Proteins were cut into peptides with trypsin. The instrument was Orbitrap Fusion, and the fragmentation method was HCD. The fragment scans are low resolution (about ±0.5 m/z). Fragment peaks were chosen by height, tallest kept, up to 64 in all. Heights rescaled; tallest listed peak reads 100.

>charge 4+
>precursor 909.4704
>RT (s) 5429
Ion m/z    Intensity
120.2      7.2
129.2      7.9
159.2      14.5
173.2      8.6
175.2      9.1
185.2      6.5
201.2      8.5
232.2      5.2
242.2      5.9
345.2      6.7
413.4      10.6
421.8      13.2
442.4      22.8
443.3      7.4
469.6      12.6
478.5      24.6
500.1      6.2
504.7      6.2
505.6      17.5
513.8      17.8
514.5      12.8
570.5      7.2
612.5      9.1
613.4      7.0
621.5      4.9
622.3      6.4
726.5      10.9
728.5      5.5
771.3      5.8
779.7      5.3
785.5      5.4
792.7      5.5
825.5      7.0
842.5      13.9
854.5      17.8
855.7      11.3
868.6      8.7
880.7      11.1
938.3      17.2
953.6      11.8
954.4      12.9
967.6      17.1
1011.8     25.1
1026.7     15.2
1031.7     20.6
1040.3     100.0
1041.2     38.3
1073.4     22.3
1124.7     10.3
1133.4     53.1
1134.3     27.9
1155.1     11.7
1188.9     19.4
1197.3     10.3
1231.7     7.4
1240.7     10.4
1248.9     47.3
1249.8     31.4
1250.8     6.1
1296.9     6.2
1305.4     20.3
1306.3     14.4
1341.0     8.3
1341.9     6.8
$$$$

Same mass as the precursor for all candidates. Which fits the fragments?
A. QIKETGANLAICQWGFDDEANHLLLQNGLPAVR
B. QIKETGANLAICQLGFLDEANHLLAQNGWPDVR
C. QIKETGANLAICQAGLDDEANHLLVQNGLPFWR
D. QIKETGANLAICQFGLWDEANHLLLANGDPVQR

Candidate A. b and y ion matches: 28 for A, 22 for B, 17 for C and 18 for D.

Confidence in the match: 99%
Ion assignments: 1040.3 is y19^2; 1133.4 is y20^2; 1248.9 is y22^2; 1011.8 is y18^2; 478.5 is b9^2; 442.4 is y4; 1305.4 is y23^2; 854.5 is y8; 513.8 is b10^2; 938.3 is y17^2 or b17^2; 967.6 is y9; 1026.7 is b10; 159.2 is imm(W); 842.5 is b8; 421.8 is b8^2; 855.7 is y8+i; 880.7 is y16^2; 726.5 is y7; 1197.3 is y21^2; 175.2 is y1; 612.5 is y6; 173.2 is y3^2; 1341.0 is y24^2; 443.3 is y4+i; 120.2 is imm(F); 570.5 is b11^2; 825.5 is b8-NH3; 345.2 is y3; 242.2 is b2; 728.5 is b7